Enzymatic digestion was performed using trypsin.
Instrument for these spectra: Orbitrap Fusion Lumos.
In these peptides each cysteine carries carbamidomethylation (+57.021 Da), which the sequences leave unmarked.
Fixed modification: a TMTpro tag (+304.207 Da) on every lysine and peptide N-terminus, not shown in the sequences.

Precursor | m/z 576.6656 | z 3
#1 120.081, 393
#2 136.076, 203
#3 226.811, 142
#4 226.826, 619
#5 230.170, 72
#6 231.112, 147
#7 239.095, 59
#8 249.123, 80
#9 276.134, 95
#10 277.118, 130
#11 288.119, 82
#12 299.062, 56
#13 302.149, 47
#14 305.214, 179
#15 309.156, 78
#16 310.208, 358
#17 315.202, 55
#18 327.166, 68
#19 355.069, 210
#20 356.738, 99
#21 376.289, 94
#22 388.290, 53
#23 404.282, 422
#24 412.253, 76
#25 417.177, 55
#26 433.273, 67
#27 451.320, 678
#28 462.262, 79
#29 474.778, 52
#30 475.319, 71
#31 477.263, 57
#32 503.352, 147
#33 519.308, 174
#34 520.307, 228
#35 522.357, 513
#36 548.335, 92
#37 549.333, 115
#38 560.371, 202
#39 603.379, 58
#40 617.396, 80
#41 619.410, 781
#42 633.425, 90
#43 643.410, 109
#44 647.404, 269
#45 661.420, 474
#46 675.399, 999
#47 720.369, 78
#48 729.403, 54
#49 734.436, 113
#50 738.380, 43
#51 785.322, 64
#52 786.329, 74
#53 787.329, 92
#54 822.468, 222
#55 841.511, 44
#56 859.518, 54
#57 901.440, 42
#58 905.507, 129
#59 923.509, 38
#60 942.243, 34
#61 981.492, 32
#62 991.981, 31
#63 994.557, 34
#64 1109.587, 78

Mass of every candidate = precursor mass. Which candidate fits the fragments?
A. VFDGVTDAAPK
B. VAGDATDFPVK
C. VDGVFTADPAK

Answer: C

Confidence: confident
Assigned peaks:
* 120.081 = imm. F
* 231.112 = internal FT-H2O
* 249.123 = internal FT
* 288.119 = internal TAD
* 305.214 = intact tag
* 310.208 = y3^2
* 376.289 = a1
* 404.282 = b1
* 451.320 = y1
* 519.308 = b2
* 522.357 = y2
* 548.335 = a3
* 619.410 = y3
* 647.404 = a4
* 675.399 = b4
* 734.436 = y4
* 822.468 = b5
* 905.507 = b6-H2O
* 923.509 = b6
* 994.557 = b7
* 1109.587 = b8